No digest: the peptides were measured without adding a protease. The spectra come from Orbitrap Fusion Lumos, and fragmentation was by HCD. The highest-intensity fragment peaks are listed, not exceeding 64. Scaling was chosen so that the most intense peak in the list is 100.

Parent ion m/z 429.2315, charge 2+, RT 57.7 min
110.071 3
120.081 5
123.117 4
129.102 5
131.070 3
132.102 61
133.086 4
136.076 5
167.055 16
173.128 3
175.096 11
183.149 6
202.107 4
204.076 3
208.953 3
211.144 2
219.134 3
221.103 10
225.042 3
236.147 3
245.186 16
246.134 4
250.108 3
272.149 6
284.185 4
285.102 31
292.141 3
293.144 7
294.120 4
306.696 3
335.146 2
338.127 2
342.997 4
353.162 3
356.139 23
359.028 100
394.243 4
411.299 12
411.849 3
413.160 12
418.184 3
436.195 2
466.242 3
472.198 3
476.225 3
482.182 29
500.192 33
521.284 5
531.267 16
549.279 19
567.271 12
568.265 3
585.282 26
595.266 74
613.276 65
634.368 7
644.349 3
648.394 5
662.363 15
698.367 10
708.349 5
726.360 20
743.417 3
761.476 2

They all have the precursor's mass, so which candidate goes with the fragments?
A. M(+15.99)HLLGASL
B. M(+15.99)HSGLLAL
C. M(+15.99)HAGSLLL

Option C.

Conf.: 99%
Fragment annotation: [(132.102, "y_1"), (245.186, "y_2"), (285.102, "b_2"), (356.139, "b_3"), (413.160, "b_4"), (500.192, "b_5"), (613.276, "b_6"), (726.360, "b_7"), (221.103, "b_2-CH4SO"), (292.141, "b_3-CH4SO"), (338.127, "b_3-H2O"), (436.195, "b_5-CH4SO"), (482.182, "b_5-H2O"), (549.279, "b_6-CH4SO"), (595.266, "b_6-H2O"), (662.363, "b_7-CH4SO"), (708.349, "b_7-H2O"), (472.198, "a_5"), (585.282, "a_6"), (698.367, "a_7"), (110.071, "H immonium")]